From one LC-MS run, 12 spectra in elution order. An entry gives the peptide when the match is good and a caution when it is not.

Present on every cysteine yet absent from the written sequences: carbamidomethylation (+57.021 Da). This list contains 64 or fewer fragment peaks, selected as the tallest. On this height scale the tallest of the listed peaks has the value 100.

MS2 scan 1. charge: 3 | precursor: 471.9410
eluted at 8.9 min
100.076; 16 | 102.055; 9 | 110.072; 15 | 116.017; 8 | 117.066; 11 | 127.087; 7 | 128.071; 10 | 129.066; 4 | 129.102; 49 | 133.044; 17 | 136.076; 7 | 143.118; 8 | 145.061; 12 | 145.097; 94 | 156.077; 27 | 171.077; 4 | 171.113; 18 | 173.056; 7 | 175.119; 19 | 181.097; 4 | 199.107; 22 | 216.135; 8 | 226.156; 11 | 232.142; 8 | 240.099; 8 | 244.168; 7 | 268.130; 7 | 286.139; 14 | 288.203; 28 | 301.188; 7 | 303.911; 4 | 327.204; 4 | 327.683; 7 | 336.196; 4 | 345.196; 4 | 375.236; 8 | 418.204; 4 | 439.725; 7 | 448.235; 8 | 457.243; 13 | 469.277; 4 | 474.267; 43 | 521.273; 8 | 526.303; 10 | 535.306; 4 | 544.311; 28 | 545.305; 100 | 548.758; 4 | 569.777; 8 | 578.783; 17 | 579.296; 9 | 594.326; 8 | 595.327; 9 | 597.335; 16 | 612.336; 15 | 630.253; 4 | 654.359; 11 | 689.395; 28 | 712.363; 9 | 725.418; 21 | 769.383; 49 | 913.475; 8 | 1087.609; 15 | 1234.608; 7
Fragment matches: no assignments
Interpretation: unidentified

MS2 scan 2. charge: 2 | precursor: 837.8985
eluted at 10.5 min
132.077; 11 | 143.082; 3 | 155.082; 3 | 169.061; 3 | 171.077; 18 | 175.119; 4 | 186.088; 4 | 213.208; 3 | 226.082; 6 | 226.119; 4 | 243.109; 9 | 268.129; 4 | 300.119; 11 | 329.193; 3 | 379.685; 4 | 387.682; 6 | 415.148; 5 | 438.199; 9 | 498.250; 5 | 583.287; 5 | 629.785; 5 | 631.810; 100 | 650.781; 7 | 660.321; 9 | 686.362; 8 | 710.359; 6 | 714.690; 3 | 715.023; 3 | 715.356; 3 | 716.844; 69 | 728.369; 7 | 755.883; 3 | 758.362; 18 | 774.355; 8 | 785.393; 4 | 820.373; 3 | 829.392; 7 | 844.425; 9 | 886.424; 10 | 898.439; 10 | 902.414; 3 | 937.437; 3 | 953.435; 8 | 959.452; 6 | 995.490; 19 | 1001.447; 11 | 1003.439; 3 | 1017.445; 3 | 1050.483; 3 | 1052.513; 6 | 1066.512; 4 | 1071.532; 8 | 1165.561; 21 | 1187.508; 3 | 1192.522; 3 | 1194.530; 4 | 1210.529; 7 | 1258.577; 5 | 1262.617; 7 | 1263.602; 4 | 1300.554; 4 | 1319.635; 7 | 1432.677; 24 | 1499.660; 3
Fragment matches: 143.08 (P(ox)G-CO internal), 155.08 (GP internal), 171.08 (P(ox)G internal), 175.12 (y1), 226.08 (b2-NH3), 243.11 (b2), 268.13 (P(ox)GP internal), 438.20 (P(ox)GPP(ox)G internal), 498.25 (y11²⁺), 583.29 (y13²⁺), 631.81 (y14²⁺), 660.32 (y15²⁺), 710.36 (y8-H2O), 716.84 (y16²⁺), 728.37 (y8), 785.39 (y9), 898.44 (y10), 995.49 (y11), 1052.51 (y12), 1165.56 (y13), 1262.62 (y14), 1319.64 (y15), 1432.68 (y16)
Interpretation: NQP(ox)GPP(ox)GPP(ox)GPP(ox)GSAGAR, 0.70

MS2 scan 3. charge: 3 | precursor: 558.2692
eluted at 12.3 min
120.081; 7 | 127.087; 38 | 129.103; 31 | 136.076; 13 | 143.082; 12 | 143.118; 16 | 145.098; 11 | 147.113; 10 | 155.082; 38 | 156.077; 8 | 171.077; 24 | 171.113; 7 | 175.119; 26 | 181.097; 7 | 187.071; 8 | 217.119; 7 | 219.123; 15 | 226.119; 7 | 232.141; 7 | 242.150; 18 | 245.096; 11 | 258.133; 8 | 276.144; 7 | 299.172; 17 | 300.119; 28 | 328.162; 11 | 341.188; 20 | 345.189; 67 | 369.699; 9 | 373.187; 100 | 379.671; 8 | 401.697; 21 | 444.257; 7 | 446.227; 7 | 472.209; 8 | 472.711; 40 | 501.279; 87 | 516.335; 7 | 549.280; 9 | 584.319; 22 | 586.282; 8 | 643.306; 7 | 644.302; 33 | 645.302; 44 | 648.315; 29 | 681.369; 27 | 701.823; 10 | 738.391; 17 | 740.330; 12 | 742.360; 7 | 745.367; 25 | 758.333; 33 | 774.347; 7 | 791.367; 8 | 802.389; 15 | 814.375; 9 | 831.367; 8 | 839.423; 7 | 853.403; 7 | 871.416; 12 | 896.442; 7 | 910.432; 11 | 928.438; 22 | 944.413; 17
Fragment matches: 127.09 (GP-CO internal), 143.08 (a2), 143.12 (LG-CO internal), 155.08 (GP internal), 171.08 (b2), 171.11 (LG internal), 175.12 (y1), 187.07 (GE internal), 232.14 (y2), 242.15 (P(ox)K internal), 245.10 (PM(ox) internal), 299.17 (b3), 328.16 (y3-NH3), 341.19 (y7-CH4SO²⁺), 345.19 (y3), 369.70 (y8-CH4SO²⁺), 373.19 (y7²⁺), 379.67 (b8²⁺), 401.70 (y8²⁺), 444.26 (y4), 501.28 (y5), 584.32 (y6-CH4SO), 586.28 (b6), 643.31 (b7), 648.32 (y6), 681.37 (y7-CH4SO), 738.39 (y8-CH4SO), 745.37 (y7), 758.33 (b8), 802.39 (y8), 853.40 (b9-H2O), 871.42 (b9), 910.43 (b10-H2O), 928.44 (b10)
Interpretation: GP(ox)KGETGDLGPM(ox)GVP(ox)GR, 0.70

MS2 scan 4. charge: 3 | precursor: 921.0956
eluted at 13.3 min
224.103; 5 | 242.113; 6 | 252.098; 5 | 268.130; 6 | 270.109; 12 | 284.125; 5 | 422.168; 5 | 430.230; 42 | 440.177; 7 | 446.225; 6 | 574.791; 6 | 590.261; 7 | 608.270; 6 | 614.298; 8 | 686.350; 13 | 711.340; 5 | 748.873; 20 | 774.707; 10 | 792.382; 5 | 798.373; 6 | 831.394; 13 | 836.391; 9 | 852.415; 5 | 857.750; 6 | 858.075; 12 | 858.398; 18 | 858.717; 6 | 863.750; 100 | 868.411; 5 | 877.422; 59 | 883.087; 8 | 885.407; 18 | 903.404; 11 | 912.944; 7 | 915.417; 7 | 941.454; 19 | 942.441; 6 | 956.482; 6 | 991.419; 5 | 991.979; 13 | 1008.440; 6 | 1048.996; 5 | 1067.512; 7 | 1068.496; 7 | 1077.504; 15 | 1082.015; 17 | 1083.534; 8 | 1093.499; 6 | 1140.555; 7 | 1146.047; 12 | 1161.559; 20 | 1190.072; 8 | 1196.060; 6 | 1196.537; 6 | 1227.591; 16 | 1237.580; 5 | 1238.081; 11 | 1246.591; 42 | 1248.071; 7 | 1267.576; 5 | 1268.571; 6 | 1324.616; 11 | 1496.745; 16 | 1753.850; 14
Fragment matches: 242.11 (a3), 252.10 (b3-H2O), 268.13 (GPP(ox) internal), 270.11 (b3), 284.13 (PGE internal), 422.17 (b5-H2O), 430.23 (y4), 440.18 (b5), 590.26 (b7-H2O), 608.27 (b7), 614.30 (y13²⁺), 686.35 (y7), 748.87 (y16²⁺), 792.38 (y17²⁺), 831.39 (y28³⁺), 858.40 (y9), 863.75 (y29³⁺), 868.41 (y19-H2O²⁺), 877.42 (y19²⁺), 912.94 (y20²⁺), 915.42 (precursor-NH3³⁺), 941.45 (y21²⁺), 991.42 (b12-NH3), 991.98 (y22²⁺), 1008.44 (b12), 1049.00 (y23²⁺), 1068.50 (y24-H2O²⁺), 1077.50 (y24²⁺), 1083.53 (y11), 1093.50 (b26-H2O²⁺), 1140.56 (y12), 1161.56 (y26²⁺), 1190.07 (y27²⁺), 1227.59 (y13), 1237.58 (y28-H2O²⁺), 1238.08 (y28-NH3²⁺), 1246.59 (y28²⁺), 1496.75 (y16), 1753.85 (y19)
Interpretation: DGPP(ox)GPAGNTGAP(ox)GSP(ox)GVSGPKGDAGQPGEK, 0.75

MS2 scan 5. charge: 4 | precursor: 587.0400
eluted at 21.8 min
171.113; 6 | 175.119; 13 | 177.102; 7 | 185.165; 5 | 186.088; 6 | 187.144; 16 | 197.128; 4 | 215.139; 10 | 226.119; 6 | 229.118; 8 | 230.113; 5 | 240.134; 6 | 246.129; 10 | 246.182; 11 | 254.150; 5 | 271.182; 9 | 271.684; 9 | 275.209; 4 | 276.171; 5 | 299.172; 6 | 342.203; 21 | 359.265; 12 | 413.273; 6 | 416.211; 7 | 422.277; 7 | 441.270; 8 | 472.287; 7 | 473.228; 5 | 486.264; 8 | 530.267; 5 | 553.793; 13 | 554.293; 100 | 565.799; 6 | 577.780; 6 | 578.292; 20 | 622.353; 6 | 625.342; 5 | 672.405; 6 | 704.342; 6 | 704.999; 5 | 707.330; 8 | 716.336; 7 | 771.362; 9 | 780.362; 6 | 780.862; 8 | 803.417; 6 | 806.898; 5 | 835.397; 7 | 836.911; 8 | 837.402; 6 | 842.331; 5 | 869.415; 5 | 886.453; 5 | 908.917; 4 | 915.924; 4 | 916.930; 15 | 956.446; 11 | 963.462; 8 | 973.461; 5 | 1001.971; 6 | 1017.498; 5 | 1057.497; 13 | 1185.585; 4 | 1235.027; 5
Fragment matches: 187.14 (a2), 197.13 (b2-H2O), 215.14 (b2), 275.21 (y2), 422.28 (y3), 622.35 (y5), 869.42 (y7), 915.92 (y15²⁺), 956.45 (y8), 963.46 (y16-H2O²⁺), 1057.50 (y9), 1185.59 (y10)
Interpretation: LTQGICLEQN(deam)KTSSCAEFKK picked at isotope +2, 0.65; LTQGICLEQ(deam)NKTSSCAEFKK picked at isotope +2, 0.20; LTQ(deam)GICLEQNKTSSCAEFKK picked at isotope +2, 0.05

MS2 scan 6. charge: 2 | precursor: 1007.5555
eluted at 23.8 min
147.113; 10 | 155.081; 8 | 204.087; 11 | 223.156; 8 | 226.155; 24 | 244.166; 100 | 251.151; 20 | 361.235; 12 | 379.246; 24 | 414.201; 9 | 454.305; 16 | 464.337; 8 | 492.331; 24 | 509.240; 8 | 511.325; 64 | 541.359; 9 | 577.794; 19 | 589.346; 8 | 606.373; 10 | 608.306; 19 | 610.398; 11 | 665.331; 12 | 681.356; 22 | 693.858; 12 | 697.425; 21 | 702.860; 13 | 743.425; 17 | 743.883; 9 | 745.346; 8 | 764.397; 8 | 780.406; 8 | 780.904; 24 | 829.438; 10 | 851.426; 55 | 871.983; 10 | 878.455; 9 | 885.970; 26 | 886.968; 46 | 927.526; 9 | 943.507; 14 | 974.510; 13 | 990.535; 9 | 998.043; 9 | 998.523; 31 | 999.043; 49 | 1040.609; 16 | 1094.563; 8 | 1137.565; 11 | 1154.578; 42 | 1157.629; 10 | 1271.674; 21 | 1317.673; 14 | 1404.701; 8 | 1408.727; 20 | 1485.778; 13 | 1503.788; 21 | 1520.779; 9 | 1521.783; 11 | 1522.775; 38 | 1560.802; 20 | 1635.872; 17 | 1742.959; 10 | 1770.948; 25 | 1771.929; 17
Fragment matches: 147.11 (y1), 226.16 (y2-H2O), 244.17 (y2), 361.24 (b3-H2O), 379.25 (b3), 454.31 (y4), 464.34 (a4), 492.33 (b4), 511.33 (y5), 589.35 (b5-NH3), 606.37 (b5), 610.40 (y6), 697.43 (y7), 743.43 (b6), 885.97 (y16²⁺), 927.53 (y9), 998.04 (precursor-NH3²⁺), 1040.61 (y10), 1520.78 (y14), 1521.78 (y14 isotope), 1522.78 (y14 2nd isotope), 1770.95 (y16)
Interpretation: KLHINHNN(deam)LTESVGPLPK picked at isotope +2, 0.70; KLHINHN(deam)NLTESVGPLPK picked at isotope +2, 0.20

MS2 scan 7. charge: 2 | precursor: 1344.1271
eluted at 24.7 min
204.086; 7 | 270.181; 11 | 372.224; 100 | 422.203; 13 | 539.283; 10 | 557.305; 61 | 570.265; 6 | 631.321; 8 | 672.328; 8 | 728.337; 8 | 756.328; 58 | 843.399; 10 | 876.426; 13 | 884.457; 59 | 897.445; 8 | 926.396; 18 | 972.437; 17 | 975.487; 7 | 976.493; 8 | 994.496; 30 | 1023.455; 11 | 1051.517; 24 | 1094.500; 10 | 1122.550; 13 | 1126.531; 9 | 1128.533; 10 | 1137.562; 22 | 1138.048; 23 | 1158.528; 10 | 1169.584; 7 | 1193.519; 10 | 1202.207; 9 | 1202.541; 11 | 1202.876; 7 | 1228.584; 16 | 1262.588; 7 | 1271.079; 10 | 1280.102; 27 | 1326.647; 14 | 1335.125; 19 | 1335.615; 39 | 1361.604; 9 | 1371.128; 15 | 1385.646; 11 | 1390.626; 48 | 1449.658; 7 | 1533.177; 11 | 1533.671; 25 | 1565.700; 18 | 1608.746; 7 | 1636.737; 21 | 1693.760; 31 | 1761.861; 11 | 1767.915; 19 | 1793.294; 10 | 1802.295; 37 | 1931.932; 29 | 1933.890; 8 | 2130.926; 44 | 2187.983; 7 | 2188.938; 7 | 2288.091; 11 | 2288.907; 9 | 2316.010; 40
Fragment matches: 372.22 (y4), 557.31 (y6), 570.27 (b6), 672.33 (y7), 728.34 (a8), 756.33 (b8), 897.45 (y10), 926.40 (b10), 976.49 (y11-H2O), 994.50 (y11), 1023.46 (b11), 1051.52 (y12), 1094.50 (b25²⁺), 1122.55 (y13), 1128.53 (y25-H2O²⁺), 1137.56 (y25²⁺), 1158.53 (b26²⁺), 1193.52 (b13), 1271.08 (b29²⁺), 1280.10 (y28²⁺), 1326.65 (y15), 1335.13 (precursor-H2O²⁺), 1335.62 (precursor-NH3²⁺), 1361.60 (b15), 1565.70 (b17), 1608.75 (a18), 1636.74 (b18), 1693.76 (b19), 1761.86 (y20), 1931.93 (y22), 2130.93 (b24), 2187.98 (b25), 2316.01 (b26)
Interpretation: GAP(ox)GDRGEP(ox)GPP(ox)GPAGFAGPPGADGQPGAK, 0.70

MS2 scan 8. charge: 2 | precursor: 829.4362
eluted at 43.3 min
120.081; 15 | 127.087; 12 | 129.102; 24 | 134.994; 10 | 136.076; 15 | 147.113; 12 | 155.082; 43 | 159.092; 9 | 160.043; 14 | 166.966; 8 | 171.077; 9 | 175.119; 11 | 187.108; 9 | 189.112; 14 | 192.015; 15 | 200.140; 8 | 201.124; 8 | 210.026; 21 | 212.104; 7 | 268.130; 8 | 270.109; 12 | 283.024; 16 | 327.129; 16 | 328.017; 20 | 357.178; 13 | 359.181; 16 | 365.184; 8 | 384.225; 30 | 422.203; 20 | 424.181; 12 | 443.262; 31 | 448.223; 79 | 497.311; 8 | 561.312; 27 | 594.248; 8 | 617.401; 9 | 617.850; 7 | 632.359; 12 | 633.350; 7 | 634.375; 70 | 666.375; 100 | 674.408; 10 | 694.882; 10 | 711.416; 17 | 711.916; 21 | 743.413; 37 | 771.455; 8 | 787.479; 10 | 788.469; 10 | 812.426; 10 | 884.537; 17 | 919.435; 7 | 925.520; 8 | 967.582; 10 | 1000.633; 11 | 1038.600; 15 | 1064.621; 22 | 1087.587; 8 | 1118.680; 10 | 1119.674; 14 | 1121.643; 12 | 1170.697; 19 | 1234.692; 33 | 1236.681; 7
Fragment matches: 129.10 (y1-H2O), 147.11 (y1), 268.13 (GPP(ox) internal), 270.11 (b3), 327.13 (b4), 365.18 (PGPP(ox) internal), 422.20 (PGPP(ox)G internal), 424.18 (b5), 448.22 (y4), 561.31 (y5), 594.25 (b7), 617.40 (PPPVIL internal), 617.85 (y12²⁺), 666.38 (y13²⁺), 694.88 (y14²⁺), 743.41 (y15²⁺), 1064.62 (y10), 1121.64 (y11), 1234.69 (y12)
Interpretation: GDPGPP(ox)GPPPVILP(ox)GMK, 0.65; GDPGPP(ox)GPPPVILPGM(ox)K, 0.05
The peaks do not settle the modification site.

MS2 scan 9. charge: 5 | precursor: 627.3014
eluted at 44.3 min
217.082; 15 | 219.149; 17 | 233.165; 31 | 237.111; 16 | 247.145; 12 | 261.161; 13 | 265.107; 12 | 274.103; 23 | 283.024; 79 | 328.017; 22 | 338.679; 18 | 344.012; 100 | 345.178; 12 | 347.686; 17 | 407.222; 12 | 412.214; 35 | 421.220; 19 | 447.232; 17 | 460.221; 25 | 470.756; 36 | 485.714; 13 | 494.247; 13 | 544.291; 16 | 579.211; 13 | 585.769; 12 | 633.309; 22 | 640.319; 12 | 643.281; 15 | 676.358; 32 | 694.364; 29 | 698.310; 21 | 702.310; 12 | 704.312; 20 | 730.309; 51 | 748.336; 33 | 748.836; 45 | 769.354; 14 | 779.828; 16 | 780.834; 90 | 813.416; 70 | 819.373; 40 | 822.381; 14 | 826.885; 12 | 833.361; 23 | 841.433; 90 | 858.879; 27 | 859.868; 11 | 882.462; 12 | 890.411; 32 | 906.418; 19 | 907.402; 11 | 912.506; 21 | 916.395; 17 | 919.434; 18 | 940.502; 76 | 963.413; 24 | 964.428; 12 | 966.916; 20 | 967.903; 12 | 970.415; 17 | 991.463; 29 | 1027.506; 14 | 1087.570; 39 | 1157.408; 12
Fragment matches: 274.10 (TDG internal), 338.68 (b6-H2O²⁺), 347.69 (b6²⁺), 412.21 (b7-H2O²⁺), 421.22 (b7²⁺), 470.76 (b8²⁺), 485.71 (y8²⁺), 494.25 (b4), 544.29 (b9²⁺), 585.77 (y10²⁺), 640.32 (y6-CH4SO), 643.28 (y11²⁺), 676.36 (b6-H2O), 694.36 (b6), 704.31 (y6), 769.35 (y7-CH4SO), 779.83 (y14²⁺), 833.36 (y7), 841.43 (b7), 906.42 (y8-CH4SO), 912.51 (a8), 940.50 (b8), 970.42 (y8), 1087.57 (b9)
Interpretation: RHAELSFVFLTDGVTGN(deam)DSLHESAHSM(ox)R picked at isotope +2, 0.90
Share of listed intensity explained: 37%

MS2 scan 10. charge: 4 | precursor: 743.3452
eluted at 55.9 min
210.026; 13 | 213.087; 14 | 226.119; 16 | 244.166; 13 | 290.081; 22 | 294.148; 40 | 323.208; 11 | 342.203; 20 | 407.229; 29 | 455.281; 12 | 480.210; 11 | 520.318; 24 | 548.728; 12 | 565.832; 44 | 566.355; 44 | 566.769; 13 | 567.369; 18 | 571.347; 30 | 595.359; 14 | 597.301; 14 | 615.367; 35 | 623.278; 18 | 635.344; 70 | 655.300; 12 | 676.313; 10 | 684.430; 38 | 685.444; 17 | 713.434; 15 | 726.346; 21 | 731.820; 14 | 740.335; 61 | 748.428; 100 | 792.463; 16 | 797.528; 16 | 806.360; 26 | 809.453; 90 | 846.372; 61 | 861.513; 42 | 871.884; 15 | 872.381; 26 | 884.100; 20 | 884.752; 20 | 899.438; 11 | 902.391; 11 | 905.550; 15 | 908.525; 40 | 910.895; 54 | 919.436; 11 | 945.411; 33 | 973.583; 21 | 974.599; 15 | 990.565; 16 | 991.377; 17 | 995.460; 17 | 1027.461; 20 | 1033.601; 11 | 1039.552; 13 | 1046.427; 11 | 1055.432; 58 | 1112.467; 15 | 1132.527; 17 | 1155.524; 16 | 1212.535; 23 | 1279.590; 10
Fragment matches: 213.09 (PD internal), 226.12 (PQ internal), 290.08 (EC internal), 294.15 (y2), 342.20 (ILD internal), 407.23 (y3), 480.21 (PP(ox)GPD internal), 520.32 (y4), 571.35 (y5-CH4SO), 623.28 (b7), 635.34 (y5), 655.30 (b14²⁺), 684.43 (y6-CH4SO), 731.82 (b16-NH3²⁺), 740.34 (b16²⁺), 748.43 (y6), 846.37 (b18²⁺), 861.51 (y7), 902.39 (b19-NH3²⁺), 910.90 (b19²⁺), 1027.46 (b11), 1046.43 (b21-H2O²⁺), 1055.43 (b21²⁺), 1155.52 (b12), 1212.54 (b13)
Interpretation: GPEGPQGPP(ox)GHQGPP(ox)GPDECEILDIIM(ox)K, 0.65

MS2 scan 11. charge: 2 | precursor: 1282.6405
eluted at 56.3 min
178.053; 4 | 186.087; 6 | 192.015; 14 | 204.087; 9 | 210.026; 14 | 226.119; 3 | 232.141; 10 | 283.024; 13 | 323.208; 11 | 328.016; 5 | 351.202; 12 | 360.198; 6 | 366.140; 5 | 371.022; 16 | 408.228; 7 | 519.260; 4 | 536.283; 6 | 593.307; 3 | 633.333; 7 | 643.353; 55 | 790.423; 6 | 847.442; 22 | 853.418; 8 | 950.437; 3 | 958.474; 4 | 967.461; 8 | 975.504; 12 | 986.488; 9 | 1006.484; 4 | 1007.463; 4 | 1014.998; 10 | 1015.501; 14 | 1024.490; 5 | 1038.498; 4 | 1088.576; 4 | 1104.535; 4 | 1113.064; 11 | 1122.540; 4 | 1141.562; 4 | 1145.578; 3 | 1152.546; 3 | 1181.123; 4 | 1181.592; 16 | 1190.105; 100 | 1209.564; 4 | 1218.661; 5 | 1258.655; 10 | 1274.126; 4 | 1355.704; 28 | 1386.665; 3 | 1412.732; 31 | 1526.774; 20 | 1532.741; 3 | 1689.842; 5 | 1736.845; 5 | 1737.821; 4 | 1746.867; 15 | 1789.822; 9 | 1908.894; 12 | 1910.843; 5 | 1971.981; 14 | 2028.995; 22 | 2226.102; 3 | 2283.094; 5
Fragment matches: 186.09 (b2), 226.12 (QP internal), 232.14 (y2), 351.20 (PGPV internal), 360.20 (y3), 408.23 (PGPVG internal), 519.26 (b6-NH3), 536.28 (b6), 593.31 (b7), 643.35 (y6), 790.42 (y7), 847.44 (y8), 958.47 (y9-NH3), 975.50 (y9), 986.49 (y19²⁺), 1006.48 (y20-NH3²⁺), 1015.00 (y20²⁺), 1015.50 (y20²⁺ isotope), 1038.50 (b11), 1088.58 (y10), 1104.54 (y22-NH3²⁺), 1113.06 (y22²⁺), 1141.56 (y23²⁺), 1152.55 (b12), 1181.59 (y24-NH3²⁺), 1190.11 (y24²⁺), 1209.56 (b13), 1258.66 (y12), 1274.13 (precursor-NH3²⁺), 1355.70 (y13), 1412.73 (y14), 1526.77 (y15), 1689.84 (y16), 1746.87 (y17), 1971.98 (y19), 2029.00 (y20)
Interpretation: GQPGPVGPQGYNGPP(ox)GLQGFP(ox)GLQGR, 0.75

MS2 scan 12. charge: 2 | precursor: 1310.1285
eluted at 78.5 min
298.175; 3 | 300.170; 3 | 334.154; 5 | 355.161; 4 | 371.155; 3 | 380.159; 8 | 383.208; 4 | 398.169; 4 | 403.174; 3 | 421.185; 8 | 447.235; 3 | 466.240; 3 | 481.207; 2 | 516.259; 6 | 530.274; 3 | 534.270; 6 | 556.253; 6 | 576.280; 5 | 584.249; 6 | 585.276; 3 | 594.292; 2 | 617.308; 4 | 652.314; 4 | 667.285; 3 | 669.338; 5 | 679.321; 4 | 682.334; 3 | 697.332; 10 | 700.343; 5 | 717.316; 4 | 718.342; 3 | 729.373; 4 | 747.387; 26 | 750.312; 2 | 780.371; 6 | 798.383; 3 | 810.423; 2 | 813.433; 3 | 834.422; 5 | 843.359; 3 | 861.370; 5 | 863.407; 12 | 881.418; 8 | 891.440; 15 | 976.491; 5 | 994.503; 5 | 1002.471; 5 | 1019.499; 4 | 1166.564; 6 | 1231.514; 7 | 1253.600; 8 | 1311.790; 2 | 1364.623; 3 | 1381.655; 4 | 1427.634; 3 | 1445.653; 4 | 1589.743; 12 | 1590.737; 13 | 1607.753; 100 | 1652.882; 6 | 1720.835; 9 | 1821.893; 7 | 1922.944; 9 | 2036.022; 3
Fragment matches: 300.17 (WL internal), 334.15 (FW internal), 355.16 (PEQ internal), 380.16 (b3-H2O), 398.17 (b3), 403.17 (SFW-H2O internal), 421.19 (SFW internal), 447.24 (FWL internal), 534.27 (SFWL internal), 556.25 (a4), 584.25 (b4), 617.31 (y6-NH3), 669.34 (a5), 679.32 (b5-H2O), 682.33 (y13-H2O²⁺), 697.33 (b5), 717.32 (PEQSFQ internal), 729.37 (y7-H2O), 747.39 (y7), 780.37 (b6-H2O), 798.38 (b6), 834.42 (y8), 881.42 (b7-H2O), 891.44 (y9), 994.50 (b8-H2O), 1002.47 (y10-NH3), 1019.50 (y10), 1166.56 (y11), 1253.60 (y12), 1364.62 (y13-NH3), 1381.66 (y13), 1589.74 (y15-H2O), 1590.74 (y15-NH3), 1607.75 (y15), 1720.84 (y16), 1821.89 (y17), 1922.94 (y18), 2036.02 (y19)
Interpretation: YSFWLTTIPEQSFQGSP(ox)SADTLK, 0.35

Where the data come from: Sample organism: Homo sapiens. Conditions of this sample: material: dermis (de-epithelialized skin); extract: 0.5 M sodium chloride (loosely bound ECM fraction). The proteins had been digested by trypsin. MS used: Q Exactive.